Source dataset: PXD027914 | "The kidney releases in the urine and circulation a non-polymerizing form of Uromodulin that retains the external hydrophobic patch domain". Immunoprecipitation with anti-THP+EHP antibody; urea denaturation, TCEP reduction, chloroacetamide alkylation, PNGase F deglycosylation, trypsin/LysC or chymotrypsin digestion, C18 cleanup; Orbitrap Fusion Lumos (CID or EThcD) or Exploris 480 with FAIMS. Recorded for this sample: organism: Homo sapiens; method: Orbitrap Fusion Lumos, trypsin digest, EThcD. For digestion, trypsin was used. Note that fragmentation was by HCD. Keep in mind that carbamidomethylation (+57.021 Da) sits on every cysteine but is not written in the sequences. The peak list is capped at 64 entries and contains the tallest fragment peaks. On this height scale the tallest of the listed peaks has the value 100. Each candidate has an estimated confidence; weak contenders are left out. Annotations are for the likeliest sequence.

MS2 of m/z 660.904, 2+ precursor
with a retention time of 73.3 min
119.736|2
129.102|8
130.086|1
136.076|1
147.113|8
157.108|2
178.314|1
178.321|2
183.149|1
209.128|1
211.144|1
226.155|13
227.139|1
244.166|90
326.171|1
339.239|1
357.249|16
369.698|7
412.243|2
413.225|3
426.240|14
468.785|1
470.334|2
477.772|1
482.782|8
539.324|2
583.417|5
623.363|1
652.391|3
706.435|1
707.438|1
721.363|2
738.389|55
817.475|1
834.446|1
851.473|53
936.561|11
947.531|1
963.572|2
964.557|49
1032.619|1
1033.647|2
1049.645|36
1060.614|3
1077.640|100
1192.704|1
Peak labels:
| m/z | ion |
|---|---|
| 129.102 | y1-H2O |
| 130.086 | y1-NH3 |
| 147.113 | y1 |
| 183.149 | internal PL-CO |
| 211.144 | internal PL |
| 226.155 | y2-H2O |
| 227.139 | y2-NH3 |
| 244.166 | y2 |
| 326.171 | internal PLD |
| 339.239 | y3-H2O |
| 357.249 | y3 |
| 369.698 | b7++ |
| 413.225 | b4 |
| 426.240 | b8++ |
| 470.334 | y4 |
| 482.782 | b9++ |
| 539.324 | b10++ |
| 583.417 | y5 |
| 623.363 | b6 |
| 652.391 | precursor-NH3++ |
| 721.363 | b7-NH3 |
| 738.389 | b7 |
| 834.446 | b8-NH3 |
| 851.473 | b8 |
| 936.561 | a9 |
| 947.531 | b9-NH3 |
| 964.557 | b9 |
| 1049.645 | a10 |
| 1060.614 | b10-NH3 |
| 1077.640 | b10 |
ID: RQGAPLDIILPK
Certainty: 0.99
Formula: C60H105N17O16 | Calculated mass: 1319.7925 Da | Measured neutral mass: 1319.793 Da | Order not shown by the fragments: R1-A4, P5-L6